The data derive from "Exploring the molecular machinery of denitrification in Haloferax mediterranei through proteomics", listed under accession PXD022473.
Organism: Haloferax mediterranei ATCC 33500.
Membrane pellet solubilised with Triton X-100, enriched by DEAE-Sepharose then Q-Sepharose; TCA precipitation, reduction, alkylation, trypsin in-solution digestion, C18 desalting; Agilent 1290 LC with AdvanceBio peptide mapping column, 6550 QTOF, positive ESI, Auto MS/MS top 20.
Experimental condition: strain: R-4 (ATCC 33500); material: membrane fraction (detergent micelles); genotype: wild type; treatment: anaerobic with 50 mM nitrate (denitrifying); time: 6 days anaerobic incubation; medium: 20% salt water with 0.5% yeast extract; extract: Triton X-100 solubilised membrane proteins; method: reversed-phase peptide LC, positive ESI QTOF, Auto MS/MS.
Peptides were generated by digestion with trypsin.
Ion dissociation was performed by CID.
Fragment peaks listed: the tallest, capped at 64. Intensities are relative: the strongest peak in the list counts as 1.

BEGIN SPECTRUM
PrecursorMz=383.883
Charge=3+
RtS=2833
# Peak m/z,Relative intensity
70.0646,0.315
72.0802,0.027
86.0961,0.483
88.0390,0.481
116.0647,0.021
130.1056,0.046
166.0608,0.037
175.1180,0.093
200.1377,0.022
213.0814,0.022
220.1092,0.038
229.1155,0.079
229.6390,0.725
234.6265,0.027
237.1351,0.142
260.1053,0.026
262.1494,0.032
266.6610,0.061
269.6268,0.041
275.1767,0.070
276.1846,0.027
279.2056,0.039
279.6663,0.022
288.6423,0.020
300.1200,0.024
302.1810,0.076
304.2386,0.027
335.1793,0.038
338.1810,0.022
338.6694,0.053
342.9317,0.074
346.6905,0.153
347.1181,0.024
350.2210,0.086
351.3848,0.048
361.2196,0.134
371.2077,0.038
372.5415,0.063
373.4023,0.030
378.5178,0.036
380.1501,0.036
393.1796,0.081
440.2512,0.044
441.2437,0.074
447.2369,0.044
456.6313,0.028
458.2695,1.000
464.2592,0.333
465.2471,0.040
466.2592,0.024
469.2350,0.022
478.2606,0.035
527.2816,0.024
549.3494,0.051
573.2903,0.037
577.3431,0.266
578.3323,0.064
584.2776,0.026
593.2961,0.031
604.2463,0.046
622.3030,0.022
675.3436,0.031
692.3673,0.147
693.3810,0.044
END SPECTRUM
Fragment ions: y1 at 175.1180 | y3 at 361.2196 | y4 at 458.2695 | y4(2+) at 229.6390 | y5 at 573.2903 | b2 at 237.1351 | b3 at 350.2210 | b4 at 464.2592 | b5 at 577.3431 | b6 at 692.3673 | b6(2+) at 346.6905 | y4-NH3 at 441.2437 | y6-NH3(2+) at 335.1793 | b4-NH3 at 447.2369 | b6-NH3 at 675.3436 | b6-NH3(2+) at 338.1810 | a5 at 549.3494 | int. LD at 229.1155 | int. DPS at 300.1200 | imm(P) at 70.0646 | imm(V) at 72.0802 | imm(L/I) at 86.0961 | imm(D) at 88.0390
First choice: VHLNLDPSVR
Match probability: 99%
Runners-up: none close
Modifications: none
Elemental formula: C50H84N16O15
Calculated monoisotopic mass: 1148.6302 Da
Explained intensity: 75%
Observed mass: 1148.627 Da
Order taken from the database: V1-H2, S8-V9